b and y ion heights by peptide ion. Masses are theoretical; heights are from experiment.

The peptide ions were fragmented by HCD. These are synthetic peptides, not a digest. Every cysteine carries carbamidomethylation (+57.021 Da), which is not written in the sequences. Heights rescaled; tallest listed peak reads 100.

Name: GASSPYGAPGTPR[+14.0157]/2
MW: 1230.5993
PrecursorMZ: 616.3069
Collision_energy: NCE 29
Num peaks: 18
129.07 10 b(2)
189.13 1 y(1)
216.10 8 b(3)
286.19 7 y(2)
303.13 6 b(4)
400.18 1 b(5)
416.72 1 y(8)²⁺
444.26 1 y(4)
465.25 100 y(9)²⁺
508.76 18 y(10)²⁺
541.31 97 y(5)
563.25 3 b(6)
612.35 12 y(6)
669.37 49 y(7)
691.30 5 b(8)
832.43 26 y(8)
929.48 95 y(9)
1016.52 3 y(10)

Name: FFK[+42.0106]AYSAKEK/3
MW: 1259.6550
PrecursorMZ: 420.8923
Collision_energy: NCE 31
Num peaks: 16
147.11 41 y(1)
276.16 29 y(2)
281.66 5 y(5)²⁺
295.14 11 b(2)
363.20 11 y(6)²⁺
398.71 5 y(7)²⁺
404.25 42 y(3)
465.25 68 b(3)
475.29 34 y(4)
483.77 47 y(8)²⁺
536.29 20 b(4)
557.30 18 y(9)²⁺
562.32 81 y(5)
725.38 73 y(6)
796.42 100 y(7)
966.53 11 y(8)

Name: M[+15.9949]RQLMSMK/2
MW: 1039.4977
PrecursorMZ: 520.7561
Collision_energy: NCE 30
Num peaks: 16
147.11 100 y(1)
273.15 4 b(4)²⁺
278.15 40 y(2)
304.14 4 b(2)
338.67 8 b(5)²⁺
365.19 42 y(3)
382.18 19 b(6)²⁺
432.20 4 b(3)
447.24 8 y(7)²⁺
496.23 15 y(4)
545.29 26 b(4)
609.31 5 y(5)
676.33 44 b(5)
737.37 9 y(6)
763.36 80 b(6)
894.40 61 b(7)

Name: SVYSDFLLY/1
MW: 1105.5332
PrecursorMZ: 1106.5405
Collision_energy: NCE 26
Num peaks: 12
187.11 4 b(2)
295.17 13 y(2)
350.17 9 b(3)
408.25 3 y(3)
437.20 6 b(4)
552.23 36 b(5)
555.32 7 y(4)
699.30 84 b(6)
757.38 3 y(6)
812.38 100 b(7)
920.44 7 y(7)
925.47 46 b(8)

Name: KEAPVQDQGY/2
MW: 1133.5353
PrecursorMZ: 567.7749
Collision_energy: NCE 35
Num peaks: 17
182.08 100 y(1)
239.10 71 y(2)
258.14 8 b(2)
327.18 2 b(6)²⁺
329.18 43 b(3)
426.23 7 b(4)
448.73 1 b(8)²⁺
477.24 3 b(9)²⁺
482.19 8 y(4)
525.30 29 b(5)
610.25 12 y(5)
653.36 25 b(6)
768.39 7 b(7)
806.37 8 y(7)
877.41 2 y(8)
896.45 14 b(8)
953.47 5 b(9)

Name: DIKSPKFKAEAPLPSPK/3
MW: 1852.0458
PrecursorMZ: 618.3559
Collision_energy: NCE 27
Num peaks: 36
147.11 10 y(1)
229.12 15 b(2)
244.17 52 y(2)
319.70 11 y(6)²⁺
331.20 6 y(3)
355.22 4 y(7)²⁺
357.21 11 b(3)
408.73 2 b(7)²⁺
428.25 38 y(4)
444.25 26 b(4)
455.26 1 y(9)²⁺
472.78 38 b(8)²⁺
508.30 22 b(9)²⁺
519.30 15 y(10)²⁺
541.33 4 y(5)
572.82 21 b(10)²⁺
592.84 8 y(11)²⁺
608.34 58 b(11)²⁺
638.39 72 y(6)
656.88 11 y(12)²⁺
669.39 4 b(6)
705.41 56 y(13)²⁺
709.42 30 y(7)
713.41 18 b(13)²⁺
748.93 100 y(14)²⁺
761.94 5 b(14)²⁺
805.45 28 b(15)²⁺
812.97 69 y(15)²⁺
816.46 6 b(7)
838.47 21 y(8)
909.50 37 y(9)
944.56 4 b(8)
1037.60 8 y(10)
1184.67 3 y(11)
1215.67 3 b(11)
1425.81 2 b(13)

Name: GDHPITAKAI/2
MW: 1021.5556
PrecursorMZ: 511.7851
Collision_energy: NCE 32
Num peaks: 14
132.10 51 y(1)
203.14 42 y(2)
310.11 100 b(3)
331.23 15 y(3)
357.23 6 y(7)²⁺
407.17 6 b(4)
425.76 16 y(8)²⁺
446.24 27 b(9)²⁺
503.32 10 y(5)
520.25 14 b(5)
621.30 14 b(6)
692.34 45 b(7)
713.46 42 y(7)
820.43 11 b(8)

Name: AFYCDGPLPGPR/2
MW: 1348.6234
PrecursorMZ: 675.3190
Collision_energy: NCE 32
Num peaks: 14
175.12 3 y(1)
219.11 41 b(2)
272.17 5 y(2)
329.19 8 y(3)
382.18 10 b(3)
426.25 96 y(4)
484.73 7 y(9)²⁺
539.33 4 y(5)
566.27 5 y(10)²⁺
636.38 34 y(6)
693.40 100 y(7)
808.43 73 y(8)
968.46 72 y(9)
1131.53 39 y(10)

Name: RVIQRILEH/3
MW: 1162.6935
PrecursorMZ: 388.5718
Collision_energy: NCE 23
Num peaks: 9
156.08 32 y(1)
285.12 1 y(2)
327.21 4 b(5)²⁺
383.76 1 b(6)²⁺
398.20 2 y(3)
440.30 7 b(7)²⁺
504.30 1 y(8)²⁺
504.82 100 b(8)²⁺
511.29 1 y(4)

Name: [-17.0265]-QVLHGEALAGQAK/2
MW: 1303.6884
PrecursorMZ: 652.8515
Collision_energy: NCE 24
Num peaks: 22
147.11 11 y(1)
218.15 21 y(2)
346.21 3 y(3)
403.23 18 y(4)
461.25 60 b(4)
474.27 17 y(5)
491.26 100 y(10)²⁺
518.27 10 b(5)
547.80 27 y(11)²⁺
579.80 4 b(12)²⁺
587.35 15 y(6)
647.31 17 b(6)
658.39 23 y(7)
718.35 15 b(7)
787.43 10 y(8)
831.44 22 b(8)
844.45 95 y(9)
902.47 20 b(9)
959.49 6 b(10)
981.51 10 y(10)
1087.55 18 b(11)
1158.59 16 b(12)

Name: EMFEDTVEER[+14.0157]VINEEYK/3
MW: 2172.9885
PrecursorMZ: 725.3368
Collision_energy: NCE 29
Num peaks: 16
147.11 5 y(1)
261.09 17 b(2)
310.18 20 y(2)
408.16 2 b(3)
439.22 2 y(3)
568.26 2 y(4)
597.31 10 y(9)²⁺
661.83 20 y(10)²⁺
682.30 6 y(5)
711.37 20 y(11)²⁺
761.89 41 y(12)²⁺
819.40 100 y(13)²⁺
883.93 75 y(14)²⁺
894.46 2 y(7)
957.46 92 y(15)²⁺
1022.98 4 y(16)²⁺

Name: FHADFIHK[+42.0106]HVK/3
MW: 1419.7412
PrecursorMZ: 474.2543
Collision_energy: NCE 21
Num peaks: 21
147.11 7 y(1)
246.18 3 y(2)
285.13 37 b(2)
345.71 8 y(5)²⁺
356.17 3 b(3)
383.24 2 y(3)
402.25 1 y(6)²⁺
434.71 4 b(7)²⁺
471.20 6 b(4)
475.78 16 y(7)²⁺
519.76 2 b(8)²⁺
533.30 7 y(8)²⁺
553.35 8 y(4)
568.81 100 y(9)²⁺
588.29 13 b(9)²⁺
618.27 7 b(5)
637.34 15 y(10)²⁺
637.83 18 b(10)²⁺
690.40 9 y(5)
731.35 4 b(6)
1038.52 1 b(8)

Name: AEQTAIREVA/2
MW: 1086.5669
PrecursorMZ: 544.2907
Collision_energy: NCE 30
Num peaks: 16
189.12 8 y(2)
201.09 69 b(2)
329.15 23 b(3)
430.19 9 b(4)
444.25 30 y(8)²⁺
450.23 19 b(8)²⁺
474.27 40 y(4)
499.77 7 b(9)²⁺
501.23 6 b(5)
587.35 58 y(5)
658.39 60 y(6)
759.44 100 y(7)
770.42 7 b(7)
887.49 62 y(8)
899.46 35 b(8)
998.53 6 b(9)